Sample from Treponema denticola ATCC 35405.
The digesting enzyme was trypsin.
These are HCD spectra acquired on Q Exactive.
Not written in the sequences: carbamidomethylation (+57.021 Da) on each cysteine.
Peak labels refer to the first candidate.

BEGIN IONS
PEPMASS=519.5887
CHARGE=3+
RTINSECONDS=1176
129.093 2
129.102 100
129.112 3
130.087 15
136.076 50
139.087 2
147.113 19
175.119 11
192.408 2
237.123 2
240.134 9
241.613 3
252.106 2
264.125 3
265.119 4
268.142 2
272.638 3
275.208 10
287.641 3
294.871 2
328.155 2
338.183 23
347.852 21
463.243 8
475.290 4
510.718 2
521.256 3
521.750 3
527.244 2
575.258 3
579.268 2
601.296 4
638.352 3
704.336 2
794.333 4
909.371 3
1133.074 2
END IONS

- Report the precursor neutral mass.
  First m/z − 1.00728, then × 3: 1555.744 Da.

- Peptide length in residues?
  Its length is 12 residues.

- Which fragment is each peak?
  147.113: y1, 275.208: y2, 475.290: y4, 638.352: y5, 527.244: b4, 264.125: b4 2+, 328.155: b5 2+, 129.102: y1-H2O, 130.087: y1-NH3, 463.243: b4-CH4SO, 136.076: immonium Y

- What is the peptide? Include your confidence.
  KM(ox)NHQYTYAEKK
How sure: very high

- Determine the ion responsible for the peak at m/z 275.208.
  The peak at m/z 275.208 belongs to y2, i.e. the last 2 residues (KK), charge 1+.